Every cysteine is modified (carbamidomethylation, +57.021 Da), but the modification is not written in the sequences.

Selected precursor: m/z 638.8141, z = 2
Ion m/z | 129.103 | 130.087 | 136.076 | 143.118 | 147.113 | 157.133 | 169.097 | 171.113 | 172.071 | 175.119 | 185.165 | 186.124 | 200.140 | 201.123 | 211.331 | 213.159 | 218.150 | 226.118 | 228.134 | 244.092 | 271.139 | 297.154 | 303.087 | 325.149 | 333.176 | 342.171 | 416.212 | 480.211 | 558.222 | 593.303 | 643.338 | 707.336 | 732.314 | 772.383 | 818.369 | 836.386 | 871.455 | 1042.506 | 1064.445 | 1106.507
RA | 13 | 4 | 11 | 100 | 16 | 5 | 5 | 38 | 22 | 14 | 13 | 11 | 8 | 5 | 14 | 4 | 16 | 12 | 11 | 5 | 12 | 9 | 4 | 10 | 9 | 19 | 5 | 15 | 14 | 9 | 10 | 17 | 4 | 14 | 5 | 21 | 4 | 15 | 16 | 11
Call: AVGNVENIM(+15.99)DAK
Reliability: confident, 99%
Also possible: none
Modified residues: oxidation on M9 | Formula: C52H89N15O20S | Error: +0.6 ppm | Bond coverage: 10 of 11 | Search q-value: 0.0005 | Precursor neutral mass: 1275.614 Da
Annotated peaks:
a2	143.12
b2	171.11
int GN	172.07
y7	836.39
b4	342.17
y6	707.34
y1	147.11
y2	218.15
y4	480.21
y10-64	1042.51
y7-64	772.38
y1-18	129.10
int VGN	271.14
y10	1106.51
b3	228.13
y6-64	643.34
b4-17	325.15
y3	333.18
y5	593.30
a3	200.14
y4-64	416.21
int EN	244.09
y2-17	201.12
y7-18	818.37
y8-64	871.46
y1-17	130.09

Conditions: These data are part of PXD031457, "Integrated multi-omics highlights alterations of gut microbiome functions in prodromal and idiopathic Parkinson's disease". The protein sample was treated with trypsin for digestion. Measurements were performed with Q Exactive HF as the instrument.